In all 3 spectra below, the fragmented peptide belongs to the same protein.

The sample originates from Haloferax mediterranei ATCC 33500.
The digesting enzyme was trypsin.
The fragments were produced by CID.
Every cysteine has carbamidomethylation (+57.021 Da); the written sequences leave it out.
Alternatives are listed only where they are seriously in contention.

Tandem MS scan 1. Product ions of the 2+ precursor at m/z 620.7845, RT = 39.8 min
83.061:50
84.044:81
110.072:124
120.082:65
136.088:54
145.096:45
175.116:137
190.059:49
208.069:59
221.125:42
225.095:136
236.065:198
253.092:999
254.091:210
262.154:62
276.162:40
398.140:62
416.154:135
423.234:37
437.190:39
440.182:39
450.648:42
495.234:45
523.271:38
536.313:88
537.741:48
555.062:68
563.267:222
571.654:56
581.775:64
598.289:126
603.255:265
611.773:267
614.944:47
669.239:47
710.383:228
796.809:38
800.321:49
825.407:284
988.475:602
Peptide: DHYDSSLTFR
Conf.: high
Peak labels: {"b2+": 253.092, "y8+": 988.475, "y7+": 825.407, "precursor-H2O++": 611.773, "y6+": 710.383, "y9++": 563.267, "y1+": 175.116, "a2+": 225.095, "b3+": 416.154, "immonium H": 110.072, "y4+": 536.313, "immonium F": 120.082, "b3-H2O+": 398.140, "b7-H2O+": 800.321, "y3+": 423.234}

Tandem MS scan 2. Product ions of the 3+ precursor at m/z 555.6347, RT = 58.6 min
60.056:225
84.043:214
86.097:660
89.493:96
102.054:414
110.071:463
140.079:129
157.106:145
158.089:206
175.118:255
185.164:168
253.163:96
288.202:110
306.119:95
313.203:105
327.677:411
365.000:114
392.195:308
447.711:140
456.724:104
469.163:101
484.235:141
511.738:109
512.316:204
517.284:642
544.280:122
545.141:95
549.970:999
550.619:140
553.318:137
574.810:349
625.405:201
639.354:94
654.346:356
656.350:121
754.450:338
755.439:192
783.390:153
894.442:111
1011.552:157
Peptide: RLEILEQEHGVWR
Conf.: high
Peak labels: {"immonium L/I": 86.097, "y4+": 517.284, "immonium H": 110.071, "immonium E": 102.054, "y5++": 327.677, "y5+": 654.346, "b9++": 574.810, "b6+": 754.450, "y6++": 392.195, "y1+": 175.118, "immonium E-H2O": 84.043, "b4+": 512.316, "b5+": 625.405, "b8+": 1011.552, "y6+": 783.390, "y7-NH3++": 447.711, "y8-H2O++": 511.738, "b5++": 313.203, "b2-NH3+": 253.163}

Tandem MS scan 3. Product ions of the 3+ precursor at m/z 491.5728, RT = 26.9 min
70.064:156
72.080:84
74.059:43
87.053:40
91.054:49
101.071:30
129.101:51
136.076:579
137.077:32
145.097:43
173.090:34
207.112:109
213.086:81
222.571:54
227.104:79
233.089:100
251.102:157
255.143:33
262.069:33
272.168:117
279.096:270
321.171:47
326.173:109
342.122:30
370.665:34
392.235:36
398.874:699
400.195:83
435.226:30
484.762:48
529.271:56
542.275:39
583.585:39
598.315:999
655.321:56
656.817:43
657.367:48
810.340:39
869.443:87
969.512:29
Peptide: YDPEVPDKQEPR
Conf.: high
Peak labels: {"y10+++": 398.874, "immonium Y": 136.076, "b2+": 279.096, "a2+": 251.102, "immonium P": 70.064, "y2+": 272.168, "y7+": 869.443, "immonium V": 72.080, "y11++": 655.321, "y4+": 529.271, "y8++": 484.762, "y5+": 657.367, "y2-NH3+": 255.143, "immonium Q": 101.071, "y7++": 435.226}

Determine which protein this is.
Succinate dehydrogenase (sdhB, I3R8D6).

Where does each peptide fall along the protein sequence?
YDPEVPDKQEPR (62-73), DHYDSSLTFR (96-105), RLEILEQEHGVWR (245-257).

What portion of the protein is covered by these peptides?
Together they cover 35 out of 293 residues (12%).